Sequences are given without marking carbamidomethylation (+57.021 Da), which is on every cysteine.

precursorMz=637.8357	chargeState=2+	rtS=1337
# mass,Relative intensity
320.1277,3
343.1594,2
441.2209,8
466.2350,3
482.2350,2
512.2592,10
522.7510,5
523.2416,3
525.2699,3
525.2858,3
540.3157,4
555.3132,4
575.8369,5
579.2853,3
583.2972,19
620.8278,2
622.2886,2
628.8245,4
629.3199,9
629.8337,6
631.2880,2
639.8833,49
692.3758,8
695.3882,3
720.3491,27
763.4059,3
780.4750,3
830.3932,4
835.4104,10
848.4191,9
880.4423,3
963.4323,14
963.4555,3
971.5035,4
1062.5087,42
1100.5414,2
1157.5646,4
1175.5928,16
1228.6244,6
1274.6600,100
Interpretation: VIVDQHAAHER, 99%
Share of listed intensity explained: 73%
Bonds covered: 10 of 10
Protein: DNA mismatch repair protein MutL (mutL, B8H173)
Protein's organism: Caulobacter vibrioides
Explained peaks: 343.1594 internal-VDQ, 441.2209 y3, 512.2592 y4, 522.7510 y9-H2O(2+), 523.2416 y9-NH3(2+), 555.3132 b5, 579.2853 y10-H2O(2+), 583.2972 y5, 628.8245 parent-H2O(2+), 629.3199 parent-NH3(2+), 692.3758 b6, 720.3491 y6, 763.4059 b7, 830.3932 y7-H2O, 848.4191 y7, 963.4323 y8, 971.5035 b9, 1062.5087 y9, 1100.5414 b10, 1157.5646 y10-H2O, 1175.5928 y10, 1274.6600 parent

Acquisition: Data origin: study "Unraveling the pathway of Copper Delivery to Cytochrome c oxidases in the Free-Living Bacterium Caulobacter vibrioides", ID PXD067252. The biological material was derived from Caulobacter vibrioides NA1000. Conditions of this sample: strain: NA1000; material: whole cells. The sample was digested using trypsin. Instrument for these spectra: timsTOF Pro.